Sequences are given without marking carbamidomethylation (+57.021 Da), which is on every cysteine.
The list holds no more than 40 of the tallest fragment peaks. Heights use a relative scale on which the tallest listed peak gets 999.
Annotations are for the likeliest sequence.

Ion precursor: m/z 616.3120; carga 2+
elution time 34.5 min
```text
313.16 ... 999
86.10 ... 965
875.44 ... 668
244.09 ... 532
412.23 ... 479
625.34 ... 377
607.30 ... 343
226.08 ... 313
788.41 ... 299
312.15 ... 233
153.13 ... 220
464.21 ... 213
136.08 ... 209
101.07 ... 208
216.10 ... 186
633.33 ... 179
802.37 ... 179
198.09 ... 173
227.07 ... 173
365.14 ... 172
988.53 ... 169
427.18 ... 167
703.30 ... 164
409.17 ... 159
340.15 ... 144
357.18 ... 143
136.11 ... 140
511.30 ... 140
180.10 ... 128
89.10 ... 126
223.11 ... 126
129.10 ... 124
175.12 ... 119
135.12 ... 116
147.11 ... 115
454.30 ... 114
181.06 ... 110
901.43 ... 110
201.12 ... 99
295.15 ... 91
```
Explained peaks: {"y1": 153.13, "y2": 313.16, "y3": 412.23, "y4": 511.30, "y5": 625.34, "y6": 788.41, "y7": 875.44, "y8": 988.53, "b2": 244.09, "b3": 357.18, "y1-H2O": 135.12, "y1-NH3": 136.11, "y2-H2O": 295.15, "b2-H2O": 226.08, "b2-NH3": 227.07, "b3-NH3": 340.15, "b4-NH3": 427.18, "b6-H2O": 703.30, "b7-H2O": 802.37, "a1": 101.07, "a2": 216.10, "parent-H2O(2+)": 607.30, "internal-IS": 201.12, "internal-SYN": 365.14, "internal-SYNV": 464.21, "imm(L/I)": 86.10, "imm(Y)": 136.08}
Match: QDISYNVVCK(+6) (confidence 99%)
Modified residues: a heavy SILAC label on K10
Molecular formula: C46[13C]6H84N14O18S
Calculated mass: 1230.6010 Da
Matched intensity: 81%
Cleavages seen: 8 of 9
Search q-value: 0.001
Taxon: Mus musculus
Measured neutral mass: 1230.609 Da

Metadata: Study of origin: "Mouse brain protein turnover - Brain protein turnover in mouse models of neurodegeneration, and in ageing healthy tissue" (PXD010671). Species: Mus musculus. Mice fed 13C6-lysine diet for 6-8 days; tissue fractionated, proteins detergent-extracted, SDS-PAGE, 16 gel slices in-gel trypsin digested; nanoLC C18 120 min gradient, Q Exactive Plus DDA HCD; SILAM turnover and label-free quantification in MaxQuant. Sample details: medium: heavy lysine (13C6-lysine) diet. Enzyme used for proteolysis: trypsin. The peptide ions were fragmented by HCD.